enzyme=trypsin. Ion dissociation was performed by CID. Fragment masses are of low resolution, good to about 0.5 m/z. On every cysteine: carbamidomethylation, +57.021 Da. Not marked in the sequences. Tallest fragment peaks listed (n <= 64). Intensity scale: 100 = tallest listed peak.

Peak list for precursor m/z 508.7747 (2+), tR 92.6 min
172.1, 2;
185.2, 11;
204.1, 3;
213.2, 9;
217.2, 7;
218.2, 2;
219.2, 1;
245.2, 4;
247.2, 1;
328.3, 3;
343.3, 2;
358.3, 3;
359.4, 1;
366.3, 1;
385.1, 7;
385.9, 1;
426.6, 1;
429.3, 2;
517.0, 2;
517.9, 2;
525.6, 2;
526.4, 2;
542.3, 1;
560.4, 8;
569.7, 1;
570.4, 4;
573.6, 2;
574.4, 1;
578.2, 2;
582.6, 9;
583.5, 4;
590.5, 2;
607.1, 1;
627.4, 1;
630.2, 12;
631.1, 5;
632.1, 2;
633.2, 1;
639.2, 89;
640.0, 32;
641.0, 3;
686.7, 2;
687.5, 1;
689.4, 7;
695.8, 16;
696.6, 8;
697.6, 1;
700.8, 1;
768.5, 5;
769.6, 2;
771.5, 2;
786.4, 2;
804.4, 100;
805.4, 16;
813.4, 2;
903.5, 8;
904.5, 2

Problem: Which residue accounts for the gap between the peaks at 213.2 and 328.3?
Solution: That is a gap of 115.1, so it matches aspartate (D) (residue mass 115.0).

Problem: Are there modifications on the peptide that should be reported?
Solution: Nope.

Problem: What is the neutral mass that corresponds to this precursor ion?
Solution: That works out to 1015.535 Da: (m/z − 1.00728) × 2.

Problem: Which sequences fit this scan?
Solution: IVDELGWGK - 0.99

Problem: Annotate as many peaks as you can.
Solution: 185.2 a2, 204.1 y2, 213.2 b2, 328.3 b3, 560.4 y5, 570.4 b5, 689.4 y6, 804.4 y7, 805.4 y7 M+1, 813.4 b7, 903.5 y8, 904.5 y8 M+1

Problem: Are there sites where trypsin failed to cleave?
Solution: No missed sites.

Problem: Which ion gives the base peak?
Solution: m/z 804.4 is labelled y7, which refers to the last 7 residues (DELGWGK), charge 1+.

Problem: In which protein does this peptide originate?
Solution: Alpha/beta hydrolase (B9G79_02175, A0A1Z3N4Q2, Bdellovibrio bacteriovorus), residues 76 to 84.

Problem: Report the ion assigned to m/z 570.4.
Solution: Ion: b5. m/z: 570.4. Corresponds to the first 5 residues (IVDEL), charge 1+.